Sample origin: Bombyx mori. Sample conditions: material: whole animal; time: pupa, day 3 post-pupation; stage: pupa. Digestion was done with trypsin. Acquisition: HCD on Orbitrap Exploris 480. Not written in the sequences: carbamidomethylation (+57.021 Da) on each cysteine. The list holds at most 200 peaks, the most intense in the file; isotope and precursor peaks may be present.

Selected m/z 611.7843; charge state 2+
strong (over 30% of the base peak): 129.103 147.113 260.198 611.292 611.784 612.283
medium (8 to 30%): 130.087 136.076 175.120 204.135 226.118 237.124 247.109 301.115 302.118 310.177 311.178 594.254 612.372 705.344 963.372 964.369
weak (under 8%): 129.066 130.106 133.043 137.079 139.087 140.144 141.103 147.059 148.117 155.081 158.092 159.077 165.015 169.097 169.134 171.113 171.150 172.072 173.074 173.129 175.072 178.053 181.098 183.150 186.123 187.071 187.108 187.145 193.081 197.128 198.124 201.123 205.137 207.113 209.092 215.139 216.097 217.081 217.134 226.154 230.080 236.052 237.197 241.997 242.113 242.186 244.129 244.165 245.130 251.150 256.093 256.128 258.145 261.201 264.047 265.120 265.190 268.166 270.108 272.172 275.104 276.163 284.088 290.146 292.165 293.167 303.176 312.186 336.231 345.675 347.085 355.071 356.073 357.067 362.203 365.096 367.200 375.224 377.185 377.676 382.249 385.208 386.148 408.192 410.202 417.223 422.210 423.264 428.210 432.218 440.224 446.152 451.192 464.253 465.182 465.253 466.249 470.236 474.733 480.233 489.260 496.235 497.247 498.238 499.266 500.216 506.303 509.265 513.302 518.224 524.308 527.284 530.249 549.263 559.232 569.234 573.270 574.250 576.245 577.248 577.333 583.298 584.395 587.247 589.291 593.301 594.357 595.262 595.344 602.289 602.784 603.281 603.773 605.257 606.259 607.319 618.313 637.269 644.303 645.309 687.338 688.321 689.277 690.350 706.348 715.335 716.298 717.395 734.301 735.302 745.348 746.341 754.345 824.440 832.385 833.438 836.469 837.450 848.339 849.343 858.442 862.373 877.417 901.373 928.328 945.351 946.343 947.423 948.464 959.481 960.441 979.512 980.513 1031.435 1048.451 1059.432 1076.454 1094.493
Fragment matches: 147.113 (y1+ +K); 260.198 (y2+ +L); 375.224 (y3+ +D); 618.313 (y5+ +EN); 705.344 (y6+ +S); 833.438 (y7+ +K); 417.223 (y7++); 948.464 (y8+ +D); 474.733 (y8++); 275.104 (b2+ +(pyro)-QY); 518.224 (b4+ +DK); 605.257 (b5+ +S); 734.301 (b6+ +E); 848.339 (b7+ +N); 963.372 (b8+ +D); 1076.454 (b9+ +L); 129.103 (y1-H2O+); 130.087 (y1-NH3+); 242.186 (y2-H2O+); 687.338 (y6-H2O+); 688.321 (y6-NH3+); 1094.493 (y9-NH3+); 500.216 (b4-H2O+); 587.247 (b5-H2O+); 946.343 (b8-NH3+); 1059.432 (b9-NH3+); 247.109 (a2+); 602.784 (parent-H2O++); 611.784 (parent++); 446.152 (internal-SEND); 136.076 (Imm-Y); 130.106 (y1-H2O+ M+1); 137.079 (Imm-Y M+1); 148.117 (y1+ M+1); 261.201 (y2+ M+1); 603.281 (parent-H2O++ M+1); 606.259 (b5+ M+1); 612.283 (parent++ M+1); 706.348 (y6+ M+1); 735.302 (b6+ M+1); 849.343 (b7+ M+1); 964.369 (b8+ M+1)
Leading candidate: (pyro)-QYDKSENDLK - almost certain, 99%
Modified residues: cyclisation to pyroglutamate on the N-terminus | Elemental formula: C52H79N13O21 | Precursor error: +2.2 ppm | Intensity explained: 42% | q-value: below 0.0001 | Source protein: 26S proteasome regulatory ATPase subunit 10B (733024, Q1HPL0) | Protein positions: 46-55 | Order not fixed by the main ion series: Q1-Y2